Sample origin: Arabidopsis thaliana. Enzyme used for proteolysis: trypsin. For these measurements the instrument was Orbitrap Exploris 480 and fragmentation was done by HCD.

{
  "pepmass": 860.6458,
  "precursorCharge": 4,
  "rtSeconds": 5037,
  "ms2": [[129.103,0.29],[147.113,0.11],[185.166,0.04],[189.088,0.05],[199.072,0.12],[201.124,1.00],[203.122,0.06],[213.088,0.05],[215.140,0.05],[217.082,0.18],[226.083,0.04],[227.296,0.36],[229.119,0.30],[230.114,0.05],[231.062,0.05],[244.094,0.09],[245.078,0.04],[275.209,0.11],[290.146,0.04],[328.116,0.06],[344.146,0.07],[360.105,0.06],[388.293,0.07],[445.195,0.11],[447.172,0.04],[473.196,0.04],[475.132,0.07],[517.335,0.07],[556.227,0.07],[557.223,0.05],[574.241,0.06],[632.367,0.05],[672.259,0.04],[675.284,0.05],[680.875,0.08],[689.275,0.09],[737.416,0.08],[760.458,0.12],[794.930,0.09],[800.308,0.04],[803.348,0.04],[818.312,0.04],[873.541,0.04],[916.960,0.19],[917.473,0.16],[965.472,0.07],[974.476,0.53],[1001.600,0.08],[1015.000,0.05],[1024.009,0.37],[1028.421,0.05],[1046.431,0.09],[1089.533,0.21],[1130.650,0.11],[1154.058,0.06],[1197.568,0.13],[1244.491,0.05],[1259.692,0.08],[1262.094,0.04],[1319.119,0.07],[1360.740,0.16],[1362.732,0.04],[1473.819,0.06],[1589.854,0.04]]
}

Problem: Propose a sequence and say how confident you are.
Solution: DIDTETQNESEMVDDEDLTEEQIKDEIKK (probable, 90%)

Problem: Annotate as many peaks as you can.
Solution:
  147.113 y1
  275.209 y2
  388.293 y3
  517.335 y4
  632.367 y5
  760.458 y6
  873.541 y7
  1001.600 y8
  1130.650 y9
  1259.692 y10
  1360.740 y11
  680.875 y11++
  1473.819 y12
  737.416 y12++
  794.930 y13++
  916.960 y15++
  974.476 y16++
  1024.009 y17++
  1089.533 y18++
  1154.058 y19++
  1197.568 y20++
  1262.094 y21++
  1319.119 y22++
  229.119 b2
  344.146 b3
  445.195 b4
  574.241 b5
  675.284 b6
  803.348 b7
  1046.431 b9
  129.103 y1-H2O
  965.472 y16-H2O++
  1015.000 y17-H2O++
  556.227 b5-H2O
  1028.421 b9-H2O
  1244.491 b11-H2O
  201.124 a2
  189.088 int. DT-CO
  199.072 int. DT-H2O
  215.140 int. LT
  217.082 int. DT
  226.083 int. NE-H2O
  230.114 int. TQ
  231.062 int. DD
  244.094 int. NE
  245.078 int. DE
  360.105 int. DDE
  447.172 int. DTET
  475.132 int. DDED

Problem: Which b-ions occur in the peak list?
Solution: b2, b3, b4, b5, b6, b7 and b9.

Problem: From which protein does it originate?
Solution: F7F22.4 (Q9SHN6), residues 416 to 444 (not unique: other genes encoding it, 3).

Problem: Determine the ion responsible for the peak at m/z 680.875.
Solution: Identity of m/z 680.875: y11++ - the last 11 residues (TEEQIKDEIKK), charge 2+.

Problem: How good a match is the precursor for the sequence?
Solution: Error +5.4 ppm vs. calculated m/z 860.6412.